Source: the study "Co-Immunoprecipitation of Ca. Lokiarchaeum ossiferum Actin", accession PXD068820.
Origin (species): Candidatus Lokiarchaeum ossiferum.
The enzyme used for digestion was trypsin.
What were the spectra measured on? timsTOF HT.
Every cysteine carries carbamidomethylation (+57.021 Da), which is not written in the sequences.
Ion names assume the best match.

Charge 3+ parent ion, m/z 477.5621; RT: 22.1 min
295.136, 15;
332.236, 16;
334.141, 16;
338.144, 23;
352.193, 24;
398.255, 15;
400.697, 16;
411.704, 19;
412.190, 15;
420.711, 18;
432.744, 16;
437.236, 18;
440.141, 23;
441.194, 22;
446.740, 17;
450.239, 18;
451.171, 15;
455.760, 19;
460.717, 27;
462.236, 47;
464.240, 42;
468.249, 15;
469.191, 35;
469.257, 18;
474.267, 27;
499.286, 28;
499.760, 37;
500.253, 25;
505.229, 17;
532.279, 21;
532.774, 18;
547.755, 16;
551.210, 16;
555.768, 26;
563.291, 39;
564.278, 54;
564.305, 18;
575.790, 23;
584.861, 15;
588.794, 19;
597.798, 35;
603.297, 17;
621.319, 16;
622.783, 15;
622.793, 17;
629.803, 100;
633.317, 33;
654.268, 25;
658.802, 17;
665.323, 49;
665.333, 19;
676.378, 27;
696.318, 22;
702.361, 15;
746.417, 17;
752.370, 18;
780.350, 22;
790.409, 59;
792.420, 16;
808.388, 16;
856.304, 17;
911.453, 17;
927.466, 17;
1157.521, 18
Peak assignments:
m/z 462.236: y4
m/z 563.291: y5 +T
m/z 676.378: y6 +I
m/z 790.409: y7 +N
m/z 927.466: y8 +H
m/z 464.240: y8 2+
m/z 499.760: y9 2+ +A
m/z 564.278: y10 2+ +E
m/z 629.803: y11 2+ +M
m/z 665.323: y12 2+ +A
m/z 499.286: y5-CH4SO
m/z 532.279: y10-CH4SO 2+
m/z 555.768: y10-NH3 2+
m/z 597.798: y11-CH4SO 2+
m/z 633.317: y12-CH4SO 2+
m/z 338.144: internal EAH
m/z 469.191: internal MEAH
Potential peptides:
  TAMEAHNITPM(+15.99)AK (99%)
Modifications: oxidation on M11; Calculated mass: 1429.6694 Da; Error: -3.4 ppm; Intensity explained: 44%; Bond coverage: 9 of 12; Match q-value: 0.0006; Organism: Candidatus Lokiarchaeum; Order not fixed by the main ion series: P10-K13